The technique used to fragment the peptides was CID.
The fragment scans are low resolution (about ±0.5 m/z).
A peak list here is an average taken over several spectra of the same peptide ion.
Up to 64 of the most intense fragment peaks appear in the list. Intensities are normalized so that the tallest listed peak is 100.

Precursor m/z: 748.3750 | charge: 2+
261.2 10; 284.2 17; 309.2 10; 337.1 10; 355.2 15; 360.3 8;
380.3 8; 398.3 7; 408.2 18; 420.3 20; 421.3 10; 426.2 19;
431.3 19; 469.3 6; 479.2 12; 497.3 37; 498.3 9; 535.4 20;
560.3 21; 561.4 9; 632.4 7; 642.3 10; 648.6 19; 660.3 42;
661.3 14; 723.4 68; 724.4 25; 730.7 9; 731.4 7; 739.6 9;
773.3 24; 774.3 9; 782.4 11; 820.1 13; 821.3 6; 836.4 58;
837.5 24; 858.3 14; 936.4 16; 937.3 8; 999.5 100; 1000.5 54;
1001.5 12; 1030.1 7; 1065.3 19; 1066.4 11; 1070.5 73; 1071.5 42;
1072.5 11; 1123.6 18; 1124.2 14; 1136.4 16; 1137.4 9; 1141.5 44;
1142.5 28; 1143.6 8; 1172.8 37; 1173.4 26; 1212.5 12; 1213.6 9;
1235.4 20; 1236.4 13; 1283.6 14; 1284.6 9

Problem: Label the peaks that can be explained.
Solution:
261.2 → y2
284.2 → b3
337.1 → b4-H2O
355.2 → b4
360.3 → y3
398.3 → a5
408.2 → b5-H2O
426.2 → b5
431.3 → y4
469.3 → a6
479.2 → b6-H2O
497.3 → b6
498.3 → b6 M+1
560.3 → y5
561.4 → y5 M+1
632.4 → a7
642.3 → b7-H2O or y12^2+
660.3 → b7
661.3 → b7 M+1
723.4 → y6
724.4 → y6 M+1
739.6 → p-H2O^2+
773.3 → b8
774.3 → b8 M+1
836.4 → y7
837.5 → y7 M+1
936.4 → b9
937.3 → b9 M+1
999.5 → y8
1000.5 → y8 M+1
1070.5 → y9
1071.5 → y9 M+1
1123.6 → y10-H2O
1136.4 → b11
1137.4 → b11 M+1
1141.5 → y10
1142.5 → y10 M+1
1212.5 → y11
1213.6 → y11 M+1
1283.6 → y12
1284.6 → y12 M+1

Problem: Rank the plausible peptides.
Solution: PDAAAAYIYEAVNK (secure)